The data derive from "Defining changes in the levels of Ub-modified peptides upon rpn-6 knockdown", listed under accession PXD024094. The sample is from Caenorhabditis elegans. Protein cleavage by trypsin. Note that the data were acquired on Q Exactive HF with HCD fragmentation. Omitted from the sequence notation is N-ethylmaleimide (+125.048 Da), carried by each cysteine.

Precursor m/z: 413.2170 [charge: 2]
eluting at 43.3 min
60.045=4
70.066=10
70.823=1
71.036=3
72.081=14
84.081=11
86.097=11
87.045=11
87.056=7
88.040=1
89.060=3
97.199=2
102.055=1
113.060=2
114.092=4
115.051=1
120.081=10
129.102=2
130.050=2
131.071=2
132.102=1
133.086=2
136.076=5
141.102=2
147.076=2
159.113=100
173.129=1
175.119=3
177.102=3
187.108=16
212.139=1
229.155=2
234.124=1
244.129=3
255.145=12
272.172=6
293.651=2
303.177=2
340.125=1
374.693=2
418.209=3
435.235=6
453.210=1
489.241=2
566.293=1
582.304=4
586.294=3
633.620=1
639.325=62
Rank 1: SVGFYPR (confidence 98%)
PTMs: none | Chemical formula: C39H56N10O10 | Mass error: +1.6 ppm | Bond coverage: 5 of 6 | Organism: Caenorhabditis elegans | Order not fixed by the main ion series: S1-V2
Annotated peaks: {"60.045": "a1", "70.066": "immonium P", "72.081": "immonium V", "120.081": "immonium F", "136.076": "immonium Y", "159.113": "a2", "175.119": "y1", "187.108": "b2", "244.129": "b3", "255.145": "y2-NH3", "272.172": "y2", "418.209": "y3-NH3", "435.235": "y3", "582.304": "y4", "639.325": "y5"}